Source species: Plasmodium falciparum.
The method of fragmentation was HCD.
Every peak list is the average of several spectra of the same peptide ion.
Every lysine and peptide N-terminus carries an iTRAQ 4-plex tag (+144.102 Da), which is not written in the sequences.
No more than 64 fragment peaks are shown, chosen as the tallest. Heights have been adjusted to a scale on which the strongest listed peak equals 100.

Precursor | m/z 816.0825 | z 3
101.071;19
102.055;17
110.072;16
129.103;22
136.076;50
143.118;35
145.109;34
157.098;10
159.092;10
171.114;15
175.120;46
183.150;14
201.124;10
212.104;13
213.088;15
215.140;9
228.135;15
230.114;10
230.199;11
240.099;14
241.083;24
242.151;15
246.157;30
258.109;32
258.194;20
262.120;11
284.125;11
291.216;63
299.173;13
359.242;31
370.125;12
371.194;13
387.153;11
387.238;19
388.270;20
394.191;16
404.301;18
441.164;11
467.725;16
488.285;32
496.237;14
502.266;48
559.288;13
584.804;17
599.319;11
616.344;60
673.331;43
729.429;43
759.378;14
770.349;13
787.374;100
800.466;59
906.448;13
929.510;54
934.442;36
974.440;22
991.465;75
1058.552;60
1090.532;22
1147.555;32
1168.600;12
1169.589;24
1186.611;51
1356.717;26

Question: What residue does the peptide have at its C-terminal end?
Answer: Arginine, written R.

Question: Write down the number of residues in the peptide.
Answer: It has 21 residues.

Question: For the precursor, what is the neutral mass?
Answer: Subtract 1.00728 from the m/z and multiply the result by 3: 2445.226 Da.

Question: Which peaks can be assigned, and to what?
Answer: y(1) +R at 175.12, y(2) +A at 246.16, y(3) +L at 359.24, y(4) +E at 488.29, y(5) +Q at 616.34, y(6) +I at 729.43, y(7) +A at 800.47, y(8) +E at 929.51, y(9) +E at 1058.55, y(10) +Q at 1186.61, y(12) +GI at 1356.72, b(1) +I at 258.19, b(2) +E at 387.24, b(3) +D at 502.27, b(4) +G at 559.29, b(5) +N at 673.33, b(6) +N at 787.37, b(7) +F at 934.44, b(8) +G at 991.47, b(9) +V at 1090.53, b(10) +G at 1147.56, y(5)-NH3 at 599.32, y(10)-H2O at 1168.60, y(10)-NH3 at 1169.59, y(10)-H2O++ at 584.80, b(6)-NH3 at 770.35, b(8)-NH3 at 974.44, a(1) at 230.20, a(6) at 759.38, a(7) at 906.45, int GV-CO at 129.10, int GI-CO at 143.12, int GV at 157.10, int GI at 171.11, int QE-CO at 230.11, int QE-H2O at 240.10, int IQ at 242.15, int QE at 258.11, int NF at 262.12, int GIQ at 299.17, int IQE at 371.19, int QEE at 387.15, immonium Q at 101.07, immonium E at 102.06, whole tag at 145.11

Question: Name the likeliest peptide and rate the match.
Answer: IEDGNNFGVGIQEEAIQELAR [99%]

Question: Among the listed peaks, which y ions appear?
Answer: y1, y2, y3, y4, y5, y6, y7, y8, y9, y10 and y12.